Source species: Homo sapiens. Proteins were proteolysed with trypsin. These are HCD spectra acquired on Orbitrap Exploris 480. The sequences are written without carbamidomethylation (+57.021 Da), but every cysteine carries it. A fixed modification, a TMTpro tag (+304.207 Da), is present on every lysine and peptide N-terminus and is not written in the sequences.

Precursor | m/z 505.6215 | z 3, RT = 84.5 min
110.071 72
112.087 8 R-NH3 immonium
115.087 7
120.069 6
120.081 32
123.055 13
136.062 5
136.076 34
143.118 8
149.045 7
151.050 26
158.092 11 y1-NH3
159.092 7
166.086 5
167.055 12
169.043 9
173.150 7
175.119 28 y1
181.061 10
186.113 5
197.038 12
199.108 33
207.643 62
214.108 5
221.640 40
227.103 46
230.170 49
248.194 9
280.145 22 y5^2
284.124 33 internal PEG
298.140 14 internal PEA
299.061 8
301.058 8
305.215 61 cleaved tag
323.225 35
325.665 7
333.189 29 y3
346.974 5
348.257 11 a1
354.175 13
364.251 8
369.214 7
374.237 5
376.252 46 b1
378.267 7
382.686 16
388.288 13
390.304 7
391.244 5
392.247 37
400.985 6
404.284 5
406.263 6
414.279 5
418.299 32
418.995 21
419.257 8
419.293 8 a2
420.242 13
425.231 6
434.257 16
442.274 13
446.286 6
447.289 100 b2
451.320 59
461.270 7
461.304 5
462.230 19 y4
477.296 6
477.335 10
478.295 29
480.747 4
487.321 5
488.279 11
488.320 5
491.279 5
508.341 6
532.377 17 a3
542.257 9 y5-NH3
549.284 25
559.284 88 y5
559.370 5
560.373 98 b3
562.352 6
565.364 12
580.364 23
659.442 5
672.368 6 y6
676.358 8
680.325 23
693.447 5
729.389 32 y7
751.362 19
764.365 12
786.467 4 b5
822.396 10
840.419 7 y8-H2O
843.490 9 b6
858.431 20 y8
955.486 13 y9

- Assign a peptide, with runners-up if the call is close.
  AALPEGLPEASR [0.99]

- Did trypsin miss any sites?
  None were missed.

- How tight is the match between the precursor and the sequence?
  Calc. m/z 505.6214, error +0.1 ppm.

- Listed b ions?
  b1, b2, b3, b5 and b6.

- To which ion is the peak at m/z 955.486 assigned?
  That's y9 at m/z 955.486, in other words the last 9 residues (PEGLPEASR), charge 1+.